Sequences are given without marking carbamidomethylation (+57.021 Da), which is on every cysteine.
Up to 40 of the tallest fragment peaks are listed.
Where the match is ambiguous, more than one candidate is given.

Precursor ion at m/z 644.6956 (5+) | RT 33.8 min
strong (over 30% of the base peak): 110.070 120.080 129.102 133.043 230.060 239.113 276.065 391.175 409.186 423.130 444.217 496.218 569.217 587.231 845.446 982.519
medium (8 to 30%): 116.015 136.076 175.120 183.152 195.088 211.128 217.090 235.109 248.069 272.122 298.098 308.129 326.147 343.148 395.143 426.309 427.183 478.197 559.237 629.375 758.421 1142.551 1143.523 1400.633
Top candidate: HTSTCPLCDFCSLKLEQCHSEVNLQR
ID confidence: very likely
Modifications: only the fixed ones; Molecular formula: C132H211N41O45S4; Precursor mass error: +1.6 ppm; Share of listed intensity explained: 57%; Cleavages seen: 9 of 25; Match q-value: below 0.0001; Protein: Acrosin-binding protein (ACRBP, G1SKA8); Residues: 362-387; Taxon: Oryctolagus cuniculus; Stretches of unproven order: H1-T2, T4-C5, P6-Q17, V22-Q25
Peaks accounted for:
| m/z | ion |
|---|---|
| 175.120 | y1 |
| 629.375 | y5 |
| 758.421 | y6 |
| 845.446 | y7 |
| 982.519 | y8 |
| 1142.551 | y9 |
| 239.113 | b2 |
| 326.147 | b3 |
| 587.231 | b5 |
| 409.186 | b4-18 |
| 569.217 | b5-18 |
| 559.237 | a5 |
| 276.065 | internal CD |
| 298.098 | internal CH |
| 395.143 | internal FCS |
| 110.070 | H immonium |
| 120.080 | F immonium |
| 133.043 | C(cam) immonium |

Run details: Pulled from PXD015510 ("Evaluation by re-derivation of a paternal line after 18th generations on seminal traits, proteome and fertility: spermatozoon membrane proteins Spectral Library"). The specimen is from Oryctolagus cuniculus cuniculus. Sample conditions: strain: paternal line R; material: spermatozoa. Digestion: trypsin. The instrument in this experiment was TripleTOF 5600.